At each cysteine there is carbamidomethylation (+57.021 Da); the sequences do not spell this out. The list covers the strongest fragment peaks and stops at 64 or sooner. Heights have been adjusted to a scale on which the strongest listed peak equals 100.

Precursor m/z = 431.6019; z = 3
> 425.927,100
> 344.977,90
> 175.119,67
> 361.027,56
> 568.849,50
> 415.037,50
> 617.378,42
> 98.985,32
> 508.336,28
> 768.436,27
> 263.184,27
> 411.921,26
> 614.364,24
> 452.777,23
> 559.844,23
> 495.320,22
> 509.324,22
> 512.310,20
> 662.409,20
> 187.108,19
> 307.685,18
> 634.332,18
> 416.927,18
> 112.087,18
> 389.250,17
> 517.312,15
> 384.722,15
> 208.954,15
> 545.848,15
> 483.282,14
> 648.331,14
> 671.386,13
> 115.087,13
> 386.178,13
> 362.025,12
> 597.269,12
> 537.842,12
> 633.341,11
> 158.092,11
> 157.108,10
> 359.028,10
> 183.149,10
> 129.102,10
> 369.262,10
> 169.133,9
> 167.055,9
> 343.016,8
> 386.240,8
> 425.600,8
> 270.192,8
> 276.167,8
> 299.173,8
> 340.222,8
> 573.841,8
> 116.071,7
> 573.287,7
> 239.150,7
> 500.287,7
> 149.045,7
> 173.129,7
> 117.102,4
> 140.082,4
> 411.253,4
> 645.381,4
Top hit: RLVRPGPQITR (very strong)
Mods: none
Theoretical neutral mass: 1291.7837 Da
Error: +0.1 ppm
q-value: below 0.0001
Precursor neutral mass: 1291.784 Da
Order taken from the database: none
Fragment annotation:
112.087	Imm-R-NH3
157.108	y1-H2O
158.092	y1-NH3
175.119	y1
263.184	b4^2+
270.192	b2
276.167	y2
299.173	y5-NH3^2+
307.685	y5^2+
340.222	b6^2+
369.262	b3
384.722	y7^2+
389.250	y3
425.600	parent-H2O^3+
425.927	parent-NH3^3+
452.777	b8^2+
500.287	y4-NH3
508.336	b4-NH3
509.324	b9^2+
512.310	y9^2+
517.312	y4
559.844	b10^2+
568.849	y10^2+
614.364	y5
662.409	b6-NH3
671.386	y6
768.436	y7

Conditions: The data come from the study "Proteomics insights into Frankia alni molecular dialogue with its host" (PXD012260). This one is from Frankia alni ACN14a. Conditions of this sample: strain: ACN14a. Protease used: trypsin. The mass spectrometer was Q Exactive.